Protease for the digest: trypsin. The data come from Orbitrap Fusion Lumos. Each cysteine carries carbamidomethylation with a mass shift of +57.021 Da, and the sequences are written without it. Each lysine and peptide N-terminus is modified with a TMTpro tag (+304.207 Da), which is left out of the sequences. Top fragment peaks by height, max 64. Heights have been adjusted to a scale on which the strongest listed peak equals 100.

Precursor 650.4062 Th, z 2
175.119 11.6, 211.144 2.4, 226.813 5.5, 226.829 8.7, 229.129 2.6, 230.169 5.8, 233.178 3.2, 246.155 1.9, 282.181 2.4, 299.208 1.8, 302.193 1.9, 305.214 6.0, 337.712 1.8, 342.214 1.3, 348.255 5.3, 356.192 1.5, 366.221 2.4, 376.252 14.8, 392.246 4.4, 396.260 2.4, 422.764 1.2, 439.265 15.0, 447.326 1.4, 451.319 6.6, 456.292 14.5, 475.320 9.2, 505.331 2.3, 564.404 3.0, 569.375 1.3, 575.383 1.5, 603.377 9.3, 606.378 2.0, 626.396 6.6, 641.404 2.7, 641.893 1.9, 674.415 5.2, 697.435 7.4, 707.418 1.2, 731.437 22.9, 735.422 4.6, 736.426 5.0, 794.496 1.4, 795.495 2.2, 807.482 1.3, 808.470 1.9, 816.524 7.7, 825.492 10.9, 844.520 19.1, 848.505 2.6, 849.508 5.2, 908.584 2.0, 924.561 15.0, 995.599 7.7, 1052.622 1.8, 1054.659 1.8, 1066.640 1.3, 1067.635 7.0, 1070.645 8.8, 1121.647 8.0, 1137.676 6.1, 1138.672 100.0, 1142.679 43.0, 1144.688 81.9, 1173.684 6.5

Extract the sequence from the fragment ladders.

The neutral mass is 1298.798 Da for the 2+ precursor at m/z 650.4062.

Reading from the C-terminal end, the y series starts at water plus a proton (19.018):
y1 175.119: +156.101 = R
y2 246.155: +71.036 = A
y4 456.292: +210.137 = maybe L/I + P; order not shown
y5 569.375: +113.083 = L/I
y6 626.396: +57.021 = G
y7 697.435: +71.039 = A
y8 825.492: +128.057 = Q
y9 924.561: +99.069 = V
The gap from the last y ion to the whole peptide (MH+) is 375.24, which corresponds to A with the terminal +304.21

b ladder, read from the N-terminal end, beginning with a proton (1.007):
b1 376.252: +375.245 = A with the terminal +304.21
b2 475.320: +99.068 = V
b3 603.377: +128.057 = Q
b4 674.415: +71.038 = A
b5 731.437: +57.022 = G
b6 844.520: +113.083 = L/I
b8 1054.659: +210.139 = maybe L/I + P; order not shown
Between the last b ion and the whole peptide (MH+ - H2O): 227.14 = maybe A + R, or L/I + N, or Q + V; order not shown

From these steps alone: AVQAGL<210.139>AR. L stands for leucine or isoleucine, which have the same mass.

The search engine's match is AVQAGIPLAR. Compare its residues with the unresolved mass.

- PL: calculated 210.137, observed 210.139
Calculated mass 1298.800 Da; observed 1298.798 Da.

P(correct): 99%
Annotated peaks:
b5	731.437
b6	844.520
y9	924.561
y4-NH3	439.265
b1	376.252
y4	456.292
y1	175.119
y8	825.492
b3	603.377
b2	475.320
a6	816.524
y7	697.435
y6	626.396
cleaved tag	305.214
a1	348.255
b4	674.415
precursor-H2O++	641.404
y2-NH3	229.129
int(PLA)	282.181
y8-NH3	808.470
y2	246.155
precursor-NH3++	641.893
b8	1054.659
a3	575.383
int(VQAG)	356.192
a2	447.326
y3-NH3	342.214
y5	569.375